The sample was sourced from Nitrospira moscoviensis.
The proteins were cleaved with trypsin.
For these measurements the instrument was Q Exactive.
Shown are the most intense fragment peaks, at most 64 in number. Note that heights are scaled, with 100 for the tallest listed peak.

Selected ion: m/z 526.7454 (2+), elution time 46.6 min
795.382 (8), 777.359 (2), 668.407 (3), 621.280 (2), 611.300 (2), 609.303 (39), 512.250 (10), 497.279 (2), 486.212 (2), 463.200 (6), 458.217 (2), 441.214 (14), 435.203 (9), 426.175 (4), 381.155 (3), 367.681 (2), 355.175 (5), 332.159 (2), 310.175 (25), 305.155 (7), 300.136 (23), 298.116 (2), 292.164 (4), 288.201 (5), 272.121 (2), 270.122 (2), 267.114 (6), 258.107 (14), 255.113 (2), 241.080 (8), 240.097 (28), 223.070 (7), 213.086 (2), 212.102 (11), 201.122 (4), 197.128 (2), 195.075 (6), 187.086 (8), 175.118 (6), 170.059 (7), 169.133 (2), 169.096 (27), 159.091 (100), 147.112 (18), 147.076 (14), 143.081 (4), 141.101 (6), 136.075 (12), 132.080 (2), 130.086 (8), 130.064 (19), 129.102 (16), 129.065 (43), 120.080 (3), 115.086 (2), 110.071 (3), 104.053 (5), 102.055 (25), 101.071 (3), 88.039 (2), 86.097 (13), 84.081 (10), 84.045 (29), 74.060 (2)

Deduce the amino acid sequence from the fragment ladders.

Neutral precursor mass: 1051.476 Da, from m/z 526.7454 at charge 2+.

Series: y; read from: C-terminus; start: water plus a proton (19.018):
y1 147.112: +128.094 = K
y2 310.175: +163.063 = Y
y3 441.214: +131.039 = M
y4 512.250: +71.036 = A
y5 609.303: +97.053 = P
y6 795.382: +186.079 = W
The gap from the last y ion to the whole peptide (MH+) is 257.10, which corresponds to a gap that could be A + W, or E + Q

These singly charged ions give only part of the sequence: <gap 257.10>WPAMYK.

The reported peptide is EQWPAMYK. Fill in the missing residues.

EQ accounts for the 257.10 gap (calc. 257.101).
The whole peptide comes to 1051.480 Da, against 1051.476 measured.

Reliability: very strong
Annotated peaks:
mz,ion
84.05,imm(E-H2O)
84.08,imm(K-NH3)
101.07,imm(Q)
102.06,a1
104.05,imm(M)
129.10,y1-H2O
130.09,y1-NH3
136.08,imm(Y)
141.10,internal PA-CO
147.11,y1
159.09,imm(W)
169.10,internal PA
240.10,b2-H2O
241.08,b2-NH3
258.11,b2
292.16,y2-H2O
300.14,internal PAM
305.16,y5 2+
310.18,y2
355.18,internal WPA
426.18,b3-H2O
441.21,y3
463.20,internal PAMY
486.21,internal WPAM
512.25,y4
609.30,y5
795.38,y6